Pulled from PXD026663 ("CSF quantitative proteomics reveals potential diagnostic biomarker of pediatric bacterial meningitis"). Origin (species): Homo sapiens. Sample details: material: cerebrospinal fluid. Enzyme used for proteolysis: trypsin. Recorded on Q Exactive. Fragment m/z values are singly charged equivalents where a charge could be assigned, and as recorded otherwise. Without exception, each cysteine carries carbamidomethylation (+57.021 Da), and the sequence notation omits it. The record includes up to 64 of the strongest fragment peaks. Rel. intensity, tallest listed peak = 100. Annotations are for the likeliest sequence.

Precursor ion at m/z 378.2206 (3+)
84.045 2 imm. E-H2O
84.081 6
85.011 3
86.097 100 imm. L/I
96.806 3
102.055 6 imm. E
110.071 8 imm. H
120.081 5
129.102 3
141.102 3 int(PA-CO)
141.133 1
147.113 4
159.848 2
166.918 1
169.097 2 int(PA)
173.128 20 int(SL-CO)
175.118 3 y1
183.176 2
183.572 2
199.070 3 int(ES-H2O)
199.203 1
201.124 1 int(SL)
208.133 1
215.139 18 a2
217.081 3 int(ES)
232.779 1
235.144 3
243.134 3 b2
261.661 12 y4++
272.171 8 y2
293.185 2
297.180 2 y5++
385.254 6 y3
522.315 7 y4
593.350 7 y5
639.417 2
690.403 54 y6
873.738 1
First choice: LESLPAHLPR
Estimated confidence: secure, 99%
Modifications: none; Monoisotopic mass: 1131.6400 Da; Error: -0.1 ppm; Explained intensity: 86%; Bonds covered: 7 of 9; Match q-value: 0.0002; Protein: Oligodendrocyte-myelin glycoprotein (OMG, P23515); Protein's organism: Homo sapiens; Residues whose order the peaks leave open: L1-E2, S3-L4